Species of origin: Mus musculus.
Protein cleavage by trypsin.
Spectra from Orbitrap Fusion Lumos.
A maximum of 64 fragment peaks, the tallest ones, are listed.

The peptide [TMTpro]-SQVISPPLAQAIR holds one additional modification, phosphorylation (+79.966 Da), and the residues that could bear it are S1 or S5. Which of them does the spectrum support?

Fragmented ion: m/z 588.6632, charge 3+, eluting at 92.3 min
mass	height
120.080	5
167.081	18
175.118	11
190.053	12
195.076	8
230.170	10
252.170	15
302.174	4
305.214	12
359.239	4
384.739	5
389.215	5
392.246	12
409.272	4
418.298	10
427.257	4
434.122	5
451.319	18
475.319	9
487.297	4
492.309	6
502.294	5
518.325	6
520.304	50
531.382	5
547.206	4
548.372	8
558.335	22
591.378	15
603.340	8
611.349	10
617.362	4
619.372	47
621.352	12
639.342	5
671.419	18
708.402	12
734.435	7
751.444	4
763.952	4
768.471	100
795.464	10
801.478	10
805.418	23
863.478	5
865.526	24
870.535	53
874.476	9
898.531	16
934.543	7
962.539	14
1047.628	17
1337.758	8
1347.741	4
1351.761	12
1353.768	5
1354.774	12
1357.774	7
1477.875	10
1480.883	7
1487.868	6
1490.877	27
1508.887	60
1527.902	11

For b1 at 392.246, b2 at 520.304 and b3 at 619.372, S5 gives a match and placement on S1 gives none. The site is S5, and the peptide is written [TMTpro]-SQVIS[Phospho]PPLAQAIR.

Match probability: 99%
Assignments:
175.118,y1
305.214,intact tag
359.239,y3
384.739,y7^2
392.246,b1
487.297,y4
492.309,a2
502.294,b2-H2O
520.304,b2
558.335,y5
591.378,a3
619.372,b3
671.419,y6
751.444,y7-NH3
768.471,y7
801.478,b5-H3PO4
865.526,y8
898.531,b6-H3PO4
934.543,y9-H3PO4
1047.628,y10-H3PO4